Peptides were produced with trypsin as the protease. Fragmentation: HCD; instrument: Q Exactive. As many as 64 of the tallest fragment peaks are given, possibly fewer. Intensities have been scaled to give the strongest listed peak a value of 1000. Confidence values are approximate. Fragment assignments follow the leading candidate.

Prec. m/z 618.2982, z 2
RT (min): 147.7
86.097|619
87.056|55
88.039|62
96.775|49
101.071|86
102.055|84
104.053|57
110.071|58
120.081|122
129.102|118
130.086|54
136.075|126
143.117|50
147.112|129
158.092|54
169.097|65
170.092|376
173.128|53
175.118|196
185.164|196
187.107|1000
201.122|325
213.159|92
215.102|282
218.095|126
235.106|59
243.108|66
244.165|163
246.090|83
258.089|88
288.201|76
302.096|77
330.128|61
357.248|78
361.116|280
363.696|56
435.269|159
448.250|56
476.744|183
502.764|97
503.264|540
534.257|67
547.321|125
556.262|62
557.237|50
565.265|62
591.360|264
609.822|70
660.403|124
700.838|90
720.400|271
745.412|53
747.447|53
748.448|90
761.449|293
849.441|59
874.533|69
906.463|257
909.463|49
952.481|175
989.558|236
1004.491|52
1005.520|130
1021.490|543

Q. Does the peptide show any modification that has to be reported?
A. None to report.

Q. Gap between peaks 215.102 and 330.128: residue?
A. A difference of 115.026 is observed; it matches aspartate (D), residue mass 115.027.

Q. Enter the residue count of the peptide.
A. 11 residues.

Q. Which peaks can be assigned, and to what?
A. 175.118 y1; 288.201 y2; 435.269 y3; 591.360 y5; 720.400 y6; 849.441 y7; 906.463 y8; 1021.490 y9; 215.102 b2; 330.128 b3; 158.092 y1-NH3; 88.039 a1; 187.107 a2; 302.096 internal DGE; 86.097 L/I immonium; 102.055 E immonium; 120.081 F immonium

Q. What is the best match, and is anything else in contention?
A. DVDGEEGVFLR
Confidence: 0.99

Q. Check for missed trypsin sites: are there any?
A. It has none.

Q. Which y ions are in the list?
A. y1, y2, y3, y5, y6, y7, y8 and y9.

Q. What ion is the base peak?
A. m/z 187.107 corresponds to a2, i.e. the first 2 residues (DV), charge 1+, minus CO.

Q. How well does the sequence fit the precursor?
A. By calculation the m/z is 618.2988, which means an error of -0.9 ppm.